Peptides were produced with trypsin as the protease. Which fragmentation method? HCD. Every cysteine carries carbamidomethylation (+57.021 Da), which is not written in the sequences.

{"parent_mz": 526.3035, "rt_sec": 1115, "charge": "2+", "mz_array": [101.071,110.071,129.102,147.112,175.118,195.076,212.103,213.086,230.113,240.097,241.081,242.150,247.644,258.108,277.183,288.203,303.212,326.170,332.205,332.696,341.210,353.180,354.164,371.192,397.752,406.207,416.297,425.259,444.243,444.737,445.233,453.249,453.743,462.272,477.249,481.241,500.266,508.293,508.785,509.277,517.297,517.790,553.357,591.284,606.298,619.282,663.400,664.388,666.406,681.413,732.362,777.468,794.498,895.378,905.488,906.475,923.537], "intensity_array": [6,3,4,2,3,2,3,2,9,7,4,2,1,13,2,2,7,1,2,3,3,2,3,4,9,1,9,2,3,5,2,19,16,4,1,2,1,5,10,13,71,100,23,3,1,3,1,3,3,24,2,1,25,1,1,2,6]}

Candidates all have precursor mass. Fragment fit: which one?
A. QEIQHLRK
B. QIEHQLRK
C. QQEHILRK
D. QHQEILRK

QEIQHLRK (A). Per candidate, the matched b and y ions number 15 for A, 11 for B, 7 for C and 7 for D.

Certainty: 99%
Annotation: parent-NH3^2+ (517.790), parent-H2O^2+ (517.297), y6 (794.498), y5 (681.413), y4 (553.357), b7^2+ (453.249), b2 (258.108), y3 (416.297), a2 (230.113), y6^2+ (397.752), y2 (303.212), b2-H2O (240.097), y7 (923.537), a1 (101.071), b7-NH3^2+ (444.737), b3 (371.192), b2-NH3 (241.081), y1-H2O (129.102), y7^2+ (462.272), y5^2+ (341.210), y5-NH3 (664.388), y5-NH3^2+ (332.696), b5-NH3 (619.282), H immonium (110.071), b7-H2O^2+ (444.243), b3-NH3 (354.164), b3-H2O (353.180), y1 (147.112), IQ internal (242.150), b4-H2O (481.241), y4^2+ (277.183), b6-NH3 (732.362), b7 (905.488), y6-NH3 (777.468)